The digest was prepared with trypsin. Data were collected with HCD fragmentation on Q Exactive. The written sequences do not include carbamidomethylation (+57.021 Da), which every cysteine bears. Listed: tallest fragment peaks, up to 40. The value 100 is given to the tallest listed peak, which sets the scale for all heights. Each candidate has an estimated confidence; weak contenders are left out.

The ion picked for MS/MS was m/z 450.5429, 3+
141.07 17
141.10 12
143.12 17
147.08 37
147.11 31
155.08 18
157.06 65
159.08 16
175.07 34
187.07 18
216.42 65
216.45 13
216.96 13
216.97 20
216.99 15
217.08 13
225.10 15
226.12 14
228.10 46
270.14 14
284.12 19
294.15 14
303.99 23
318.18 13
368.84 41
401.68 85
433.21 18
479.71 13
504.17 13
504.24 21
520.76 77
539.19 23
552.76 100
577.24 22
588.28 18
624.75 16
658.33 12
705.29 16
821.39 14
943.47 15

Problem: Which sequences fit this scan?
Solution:
1. SSAPGEYHQVM(+15.99)K: 0.99

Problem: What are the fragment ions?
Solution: 147.11 is y1, 294.15 is y2, 658.33 is y5, 821.39 is y6, 504.24 is y8++, 552.76 is y9++, 368.84 is y9+++, 588.28 is y10++, 175.07 is b2, 943.47 is y8-CH4SO, 520.76 is y9-CH4SO++, 157.06 is b2-H2O, 228.10 is b3-H2O, 147.08 is a2, 226.12 is APG internal, 284.12 is PGE internal